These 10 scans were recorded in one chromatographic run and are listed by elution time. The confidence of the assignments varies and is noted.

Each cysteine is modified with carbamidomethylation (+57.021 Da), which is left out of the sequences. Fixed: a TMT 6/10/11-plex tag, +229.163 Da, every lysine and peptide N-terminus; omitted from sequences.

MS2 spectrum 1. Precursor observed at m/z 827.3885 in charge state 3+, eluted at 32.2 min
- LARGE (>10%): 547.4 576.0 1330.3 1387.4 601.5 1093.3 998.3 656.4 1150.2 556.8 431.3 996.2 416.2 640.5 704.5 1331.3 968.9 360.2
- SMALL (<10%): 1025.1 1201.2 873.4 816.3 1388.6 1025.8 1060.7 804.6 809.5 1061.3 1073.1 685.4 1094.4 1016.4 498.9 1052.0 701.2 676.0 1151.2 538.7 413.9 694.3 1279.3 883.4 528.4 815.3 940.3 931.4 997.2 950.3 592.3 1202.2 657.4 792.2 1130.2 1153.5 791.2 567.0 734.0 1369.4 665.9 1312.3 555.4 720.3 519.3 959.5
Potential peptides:
  GEP(ox)GDDGP(ox)SGAEGPP(ox)GPQGLAGQR: favoured
Labelled peaks:
m/z 360.2: y3
m/z 416.2: b2
m/z 431.3: y4
m/z 547.4: y11^2
m/z 576.0: y12^2
m/z 601.5: y6 or b11^2
m/z 640.5: y13^2
m/z 665.9: b12^2
m/z 676.0: y14^2
m/z 694.3: b13^2
m/z 701.2: b5
m/z 704.5: y15^2
m/z 804.6: y17^2
m/z 816.3: b6
m/z 873.4: b7
m/z 883.4: y9
m/z 940.3: b18^2
m/z 968.9: b19^2
m/z 996.2: y10
m/z 997.2: y10 13C
m/z 1025.8: b20^2
m/z 1093.3: y11
m/z 1094.4: y11 13C
m/z 1153.5: b23^2
m/z 1201.2: b11
m/z 1202.2: b11 13C
m/z 1330.3: b12
m/z 1331.3: b12 13C
m/z 1369.4: b13-18
m/z 1387.4: b13
m/z 1388.6: b13 13C

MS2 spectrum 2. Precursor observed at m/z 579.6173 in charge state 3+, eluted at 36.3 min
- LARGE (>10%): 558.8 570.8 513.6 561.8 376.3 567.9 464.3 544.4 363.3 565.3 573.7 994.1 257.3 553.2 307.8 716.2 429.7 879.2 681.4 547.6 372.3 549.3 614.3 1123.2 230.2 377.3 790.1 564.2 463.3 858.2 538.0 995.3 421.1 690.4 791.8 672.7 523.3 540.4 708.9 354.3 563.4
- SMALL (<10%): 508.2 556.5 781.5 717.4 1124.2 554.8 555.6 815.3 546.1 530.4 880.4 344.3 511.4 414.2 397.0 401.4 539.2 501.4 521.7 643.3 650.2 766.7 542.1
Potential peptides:
  YCYYN(deam)ETHK: secure
Bonds covered: 7 of 8
Labelled peaks:
m/z 257.3: y2^2
m/z 307.8: y3^2
m/z 372.3: y4^2
m/z 376.3: y1
m/z 377.3: y1 13C
m/z 429.7: y5^2
m/z 511.4: y6^2
m/z 553.2: b2
m/z 573.7: precursor-18^3
m/z 614.3: y3
m/z 681.4: b8^2
m/z 716.2: b3
m/z 717.4: b3 13C
m/z 858.2: y5
m/z 879.2: b4
m/z 880.4: b4 13C

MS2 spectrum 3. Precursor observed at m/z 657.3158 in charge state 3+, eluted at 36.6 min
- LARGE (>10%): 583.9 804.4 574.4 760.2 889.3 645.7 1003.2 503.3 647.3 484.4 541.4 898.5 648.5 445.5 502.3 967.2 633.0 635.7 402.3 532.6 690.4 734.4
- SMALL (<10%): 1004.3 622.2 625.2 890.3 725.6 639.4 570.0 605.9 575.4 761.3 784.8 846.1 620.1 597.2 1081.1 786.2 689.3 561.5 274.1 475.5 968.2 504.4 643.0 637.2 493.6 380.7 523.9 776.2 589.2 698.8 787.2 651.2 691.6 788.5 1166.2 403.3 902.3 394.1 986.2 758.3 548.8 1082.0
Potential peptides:
  TGSGDIENYN(deam)DATQVR: probable
Bonds covered: 11 of 15
Labelled peaks:
m/z 274.1: y2
m/z 402.3: y3
m/z 403.3: y3 13C
m/z 484.4: y8^2
m/z 502.3: b8^2
m/z 503.3: y4
m/z 504.4: y4 13C
m/z 541.4: y9^2
m/z 574.4: y5
m/z 575.4: y5 13C
m/z 583.9: b9^2
m/z 605.9: y10^2
m/z 647.3: b5
m/z 689.3: y6
m/z 698.8: b11^2
m/z 725.6: b12-18^2
m/z 734.4: b12^2
m/z 760.2: b6
m/z 761.3: b6 13C
m/z 784.8: b13^2
m/z 804.4: y7
m/z 889.3: b7
m/z 890.3: b7 13C
m/z 898.5: b15^2

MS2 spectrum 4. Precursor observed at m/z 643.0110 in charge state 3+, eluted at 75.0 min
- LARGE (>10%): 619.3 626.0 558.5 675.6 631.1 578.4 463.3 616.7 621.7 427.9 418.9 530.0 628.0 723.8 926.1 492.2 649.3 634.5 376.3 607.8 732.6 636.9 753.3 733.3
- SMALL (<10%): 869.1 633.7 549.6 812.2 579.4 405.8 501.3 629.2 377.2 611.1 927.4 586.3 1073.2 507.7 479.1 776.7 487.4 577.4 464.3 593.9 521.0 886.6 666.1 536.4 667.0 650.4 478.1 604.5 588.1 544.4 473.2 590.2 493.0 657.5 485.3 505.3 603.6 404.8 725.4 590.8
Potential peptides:
  GVVMHTFGGYAN(deam)SK: secure
Bonds covered: 10 of 13
Labelled peaks:
m/z 376.3: y1
m/z 427.9: b6^2
m/z 463.3: y2
m/z 464.3: y2 13C
m/z 485.3: b3
m/z 492.2: b7-18^2
m/z 501.3: b7^2
m/z 530.0: b8^2
m/z 558.5: b9^2
m/z 578.4: y3
m/z 579.4: y3 13C
m/z 636.9: precursor-18^3
m/z 649.3: y4
m/z 650.4: y4 13C
m/z 675.6: b11^2
m/z 723.8: b12-18^2
m/z 733.3: b12^2
m/z 753.3: b5
m/z 812.2: y5 or y13-18^2

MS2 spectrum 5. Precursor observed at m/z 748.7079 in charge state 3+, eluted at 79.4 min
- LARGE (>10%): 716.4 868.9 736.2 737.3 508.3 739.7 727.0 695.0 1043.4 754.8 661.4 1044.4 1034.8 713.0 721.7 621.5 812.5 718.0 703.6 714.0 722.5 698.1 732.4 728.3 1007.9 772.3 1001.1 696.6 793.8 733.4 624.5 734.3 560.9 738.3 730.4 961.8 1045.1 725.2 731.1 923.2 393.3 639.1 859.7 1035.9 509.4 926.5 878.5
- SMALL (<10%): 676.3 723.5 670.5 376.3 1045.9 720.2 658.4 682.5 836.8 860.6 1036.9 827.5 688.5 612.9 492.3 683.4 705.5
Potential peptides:
  YVEN(deam)NKNADNDWFR: probable
  YVENNKN(deam)ADNDWFR: outside chance
  YVENN(deam)KNADNDWFR: outside chance
Bonds covered: 7 of 13
Labelled peaks for the leading candidate:
m/z 393.3: b1
m/z 492.3: b2
m/z 508.3: y3
m/z 509.4: y3 13C
m/z 661.4: b7^2
m/z 698.1: y9^2
m/z 736.2: b4
m/z 754.8: y10^2 or b9^2
m/z 812.5: y11^2
m/z 868.9: b11^2
m/z 926.5: y13^2

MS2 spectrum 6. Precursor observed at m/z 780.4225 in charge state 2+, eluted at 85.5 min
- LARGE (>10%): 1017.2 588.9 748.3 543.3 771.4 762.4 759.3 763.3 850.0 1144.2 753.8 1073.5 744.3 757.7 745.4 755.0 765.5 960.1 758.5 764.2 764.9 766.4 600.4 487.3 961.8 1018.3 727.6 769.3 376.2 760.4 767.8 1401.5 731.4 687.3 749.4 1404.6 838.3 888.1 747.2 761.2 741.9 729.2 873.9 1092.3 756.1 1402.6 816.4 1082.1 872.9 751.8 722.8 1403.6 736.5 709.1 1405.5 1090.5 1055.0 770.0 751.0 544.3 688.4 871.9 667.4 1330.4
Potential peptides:
  WALSQ(deam)SNPSALR: favoured
  WALSQSN(deam)PSALR: outside chance
Labelled peaks for the leading candidate:
m/z 487.3: b2
m/z 543.3: y5
m/z 544.3: y5 13C
m/z 600.4: b3
m/z 687.3: b4
m/z 744.3: y7
m/z 771.4: precursor-18^2
m/z 816.4: b5
m/z 1073.5: y10

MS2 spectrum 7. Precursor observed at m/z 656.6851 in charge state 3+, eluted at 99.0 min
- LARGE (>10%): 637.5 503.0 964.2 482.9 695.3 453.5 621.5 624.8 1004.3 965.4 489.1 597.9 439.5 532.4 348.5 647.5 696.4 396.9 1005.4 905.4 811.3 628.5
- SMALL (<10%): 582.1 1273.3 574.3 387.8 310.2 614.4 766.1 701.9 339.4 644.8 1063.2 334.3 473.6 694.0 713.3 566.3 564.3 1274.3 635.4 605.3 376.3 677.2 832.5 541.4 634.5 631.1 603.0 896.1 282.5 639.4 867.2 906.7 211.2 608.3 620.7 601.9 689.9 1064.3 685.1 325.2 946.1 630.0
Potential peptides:
  HGGTIPIVPTAEFQ(deam)DR: probable
Bonds covered: 7 of 15
Labelled peaks:
m/z 348.5: b5^2 or y5^2
m/z 396.9: b6^2
m/z 453.5: b7^2
m/z 482.9: y8^2
m/z 503.0: b8^2
m/z 532.4: y9^2
m/z 582.1: b4
m/z 601.9: b10^2
m/z 637.5: b11^2 or y11^2
m/z 695.3: b5 or y5
m/z 701.9: b12^2
m/z 766.1: y6
m/z 867.2: y7
m/z 905.4: b7
m/z 964.2: y8
m/z 1004.3: b8
m/z 1005.4: b8 13C
m/z 1063.2: y9
m/z 1064.3: y9 13C

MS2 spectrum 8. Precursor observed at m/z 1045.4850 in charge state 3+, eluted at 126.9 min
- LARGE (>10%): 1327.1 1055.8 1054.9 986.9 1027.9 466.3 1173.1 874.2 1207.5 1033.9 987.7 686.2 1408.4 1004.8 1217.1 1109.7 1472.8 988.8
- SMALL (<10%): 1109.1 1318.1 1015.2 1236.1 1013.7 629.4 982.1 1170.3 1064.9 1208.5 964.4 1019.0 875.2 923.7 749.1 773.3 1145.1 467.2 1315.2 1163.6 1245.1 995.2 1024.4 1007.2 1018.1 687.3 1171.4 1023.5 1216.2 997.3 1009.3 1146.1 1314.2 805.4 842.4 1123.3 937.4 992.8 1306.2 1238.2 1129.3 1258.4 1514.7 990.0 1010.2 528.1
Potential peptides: unknown

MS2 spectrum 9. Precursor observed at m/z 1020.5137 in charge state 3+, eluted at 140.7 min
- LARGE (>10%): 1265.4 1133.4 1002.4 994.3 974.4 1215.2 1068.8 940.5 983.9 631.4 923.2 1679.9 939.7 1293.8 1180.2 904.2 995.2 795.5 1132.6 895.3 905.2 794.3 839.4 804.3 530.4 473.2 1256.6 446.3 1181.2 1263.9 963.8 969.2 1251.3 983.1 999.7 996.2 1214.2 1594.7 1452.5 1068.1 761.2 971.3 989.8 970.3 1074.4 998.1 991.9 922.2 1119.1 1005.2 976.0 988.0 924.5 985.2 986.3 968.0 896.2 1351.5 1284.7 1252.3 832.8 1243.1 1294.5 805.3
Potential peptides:
  STDR(cit)DWETASAASSLASVAEYTGPK: probable
Bonds covered: 10 of 24
Labelled peaks:
m/z 473.2: y2
m/z 530.4: y3
m/z 631.4: y4
m/z 794.3: y5
m/z 839.4: b14-18^2
m/z 923.2: y6
m/z 940.5: b16^2
m/z 983.9: b17^2
m/z 994.3: y7
m/z 995.2: y7 13C
m/z 1068.8: b19^2
m/z 1119.1: y20-18^2
m/z 1133.4: b20^2
m/z 1180.2: y9
m/z 1181.2: y9 13C
m/z 1215.2: b21^2
m/z 1251.3: y10
m/z 1252.3: y10 13C
m/z 1256.6: b22-18^2
m/z 1263.9: y22^2
m/z 1265.4: b22^2
m/z 1293.8: b23^2
m/z 1351.5: a10

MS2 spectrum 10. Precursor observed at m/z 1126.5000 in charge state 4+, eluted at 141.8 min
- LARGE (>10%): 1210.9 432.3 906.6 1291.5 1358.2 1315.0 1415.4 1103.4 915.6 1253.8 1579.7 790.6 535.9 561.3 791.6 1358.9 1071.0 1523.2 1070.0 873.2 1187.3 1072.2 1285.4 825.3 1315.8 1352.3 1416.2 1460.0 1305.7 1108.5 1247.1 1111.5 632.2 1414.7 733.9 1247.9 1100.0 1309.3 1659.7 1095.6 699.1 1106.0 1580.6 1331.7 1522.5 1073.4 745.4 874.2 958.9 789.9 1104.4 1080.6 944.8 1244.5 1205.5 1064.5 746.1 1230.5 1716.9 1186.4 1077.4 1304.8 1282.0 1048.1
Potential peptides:
  CVHGQCVPLDALSYSCQCQDGYSGALCNQAGALAEPCR as its M+1 isotope: probable
Bonds covered: 16 of 37
Labelled peaks:
m/z 432.3: y3
m/z 535.9: b7^2
m/z 561.3: y4
m/z 632.2: y5
m/z 733.9: b11^2
m/z 745.4: y6
m/z 790.6: b12^2
m/z 873.2: y8
m/z 874.2: y8 13C
m/z 915.6: b14^2
m/z 958.9: b15^2
m/z 1103.4: b17^2
m/z 1186.4: y11
m/z 1247.1: b19^2
m/z 1304.8: b20^2
m/z 1414.7: b22^2
m/z 1522.5: b25^2
m/z 1579.7: b12
m/z 1580.6: b12 13C
m/z 1716.9: y31^2

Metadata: Biological source: Homo sapiens. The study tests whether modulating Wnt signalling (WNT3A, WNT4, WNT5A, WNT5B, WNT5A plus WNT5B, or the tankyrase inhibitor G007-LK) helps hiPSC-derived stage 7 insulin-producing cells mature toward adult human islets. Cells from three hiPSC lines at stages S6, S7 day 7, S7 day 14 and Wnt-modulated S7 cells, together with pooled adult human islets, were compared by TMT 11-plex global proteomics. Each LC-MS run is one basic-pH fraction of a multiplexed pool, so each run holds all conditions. For digestion, trypsin was used. Fragment spectra were generated by CID and measured on Orbitrap Fusion. Expect fragment mass errors of up to 0.5 m/z.